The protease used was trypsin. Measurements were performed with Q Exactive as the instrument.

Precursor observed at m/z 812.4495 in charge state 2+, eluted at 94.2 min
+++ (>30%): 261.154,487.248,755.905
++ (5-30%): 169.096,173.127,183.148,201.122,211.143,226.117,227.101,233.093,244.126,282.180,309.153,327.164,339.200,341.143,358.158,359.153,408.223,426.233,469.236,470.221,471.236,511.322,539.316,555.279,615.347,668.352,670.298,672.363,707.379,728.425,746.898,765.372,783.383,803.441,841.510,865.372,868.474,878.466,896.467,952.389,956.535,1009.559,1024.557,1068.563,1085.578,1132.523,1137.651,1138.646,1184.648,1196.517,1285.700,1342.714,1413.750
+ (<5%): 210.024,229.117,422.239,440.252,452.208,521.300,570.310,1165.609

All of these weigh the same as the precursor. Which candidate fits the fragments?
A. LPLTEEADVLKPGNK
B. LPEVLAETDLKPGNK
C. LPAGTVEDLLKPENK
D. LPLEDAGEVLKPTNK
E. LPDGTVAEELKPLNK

Candidate C: LPAGTVEDLLKPENK. Matched b and y ions by option: 5 for A, 5 for B, 23 for C, 5 for D and 8 for E.

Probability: 99%
Annotated peaks: 487.248: y4; 755.905: y14++; 261.154: y2; 211.143: b2; 615.347: y5; 183.148: a2; 1085.578: y9; 226.117: PAG internal; 1413.750: y13; 1342.714: y12; 896.467: b9; 783.383: b8; 1184.648: y10; 327.164: PAGT internal; 169.096: PA internal; 956.535: y8; 841.510: y7; 746.898: y14-H2O++; 341.143: PEN internal; 470.221: y4-NH3; 282.180: b3; 728.425: y6; 426.233: PAGTV internal; 339.200: b4; 173.127: TV-CO internal; 201.122: TV internal; 803.441: p-H2O++; 469.236: y4-H2O; 1285.700: y11; 765.372: b8-H2O; 227.101: PE internal; 1009.559: b10; 244.126: y2-NH3; 707.379: y13++; 358.158: EDL internal; 539.316: b6; 511.322: a6; 868.474: a9; 1138.646: b11 M+1; 668.352: b7; 1137.651: b11; 521.300: b6-H2O; 440.252: b5; 422.239: b5-H2O; 229.117: VE internal